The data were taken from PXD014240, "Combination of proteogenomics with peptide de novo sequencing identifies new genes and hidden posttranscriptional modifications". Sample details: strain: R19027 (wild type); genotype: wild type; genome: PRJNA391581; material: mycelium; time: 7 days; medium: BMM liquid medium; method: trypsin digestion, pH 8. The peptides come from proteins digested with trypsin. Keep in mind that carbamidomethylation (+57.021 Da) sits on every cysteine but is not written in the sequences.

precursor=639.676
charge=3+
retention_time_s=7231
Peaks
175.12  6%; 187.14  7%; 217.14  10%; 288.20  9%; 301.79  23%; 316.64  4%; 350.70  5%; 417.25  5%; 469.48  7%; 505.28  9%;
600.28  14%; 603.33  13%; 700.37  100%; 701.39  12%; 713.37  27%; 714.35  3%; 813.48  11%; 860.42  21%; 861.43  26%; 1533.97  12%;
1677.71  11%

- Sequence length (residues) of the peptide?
  Number of residues: 15.

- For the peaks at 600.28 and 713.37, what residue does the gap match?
  The distance between the peaks is 113.09, which fits the residue mass of leucine or isoleucine (L/I), 113.08.

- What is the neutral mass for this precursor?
  1916.006 Da; that is (m/z − 1.00728) times 3.

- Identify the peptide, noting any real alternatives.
  [Acetyl]-ATTFHLFPFLPWELR [0.99]

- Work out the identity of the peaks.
  700.37 = y5, 713.37 = b6, 860.42 = b7, 600.28 = b5, 603.33 = y4, 813.48 = y6, 288.20 = y2, 175.12 = y1, 417.25 = y3

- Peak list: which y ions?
  y1, y2, y3, y4, y5 and y6.

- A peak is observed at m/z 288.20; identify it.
  Assignment for m/z 288.20: y2, i.e. the last 2 residues (LR), charge 1+.